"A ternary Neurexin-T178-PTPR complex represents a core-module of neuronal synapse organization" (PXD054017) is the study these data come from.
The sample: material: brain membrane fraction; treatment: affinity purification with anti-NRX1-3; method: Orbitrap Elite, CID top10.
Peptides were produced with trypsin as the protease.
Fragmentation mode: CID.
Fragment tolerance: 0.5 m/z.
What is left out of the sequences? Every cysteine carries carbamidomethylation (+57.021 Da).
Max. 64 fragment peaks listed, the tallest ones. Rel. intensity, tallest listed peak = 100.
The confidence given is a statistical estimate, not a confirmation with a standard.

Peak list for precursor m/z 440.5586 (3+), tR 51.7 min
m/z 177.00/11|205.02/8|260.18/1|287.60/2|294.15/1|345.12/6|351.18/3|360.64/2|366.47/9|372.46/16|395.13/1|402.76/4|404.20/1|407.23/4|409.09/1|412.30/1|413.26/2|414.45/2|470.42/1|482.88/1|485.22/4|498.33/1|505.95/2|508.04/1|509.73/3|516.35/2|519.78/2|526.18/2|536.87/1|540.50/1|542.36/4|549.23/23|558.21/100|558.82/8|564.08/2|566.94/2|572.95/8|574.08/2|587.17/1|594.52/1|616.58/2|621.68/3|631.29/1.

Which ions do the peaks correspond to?
485.22 is y4; 542.36 is y5 +G; 345.12 is y6^2 +M[Oxidation]; 402.76 is y7^2 +D; 509.73 is y9^2 +TI; 558.21 is y10^2 +P; 205.02 is b2 +GF; 516.35 is b5 +PTI; 549.23 is y10-H2O^2; 177.00 is a2

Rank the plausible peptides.
GFPTIDM[Oxidation]GPQLK, 99%

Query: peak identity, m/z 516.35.
The peak at m/z 516.35 is the ion b5, which here means the first 5 residues (GFPTI), charge 1+.

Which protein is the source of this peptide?
Receptor-type tyrosine-protein phosphatase delta (Ptprd, Q64487, Mus musculus), residues 124 to 135 (shared; other genes: 3).

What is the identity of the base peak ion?
The m/z 558.21 peak is y10^2, meaning the last 10 residues (PTIDMGPQLK), charge 2+.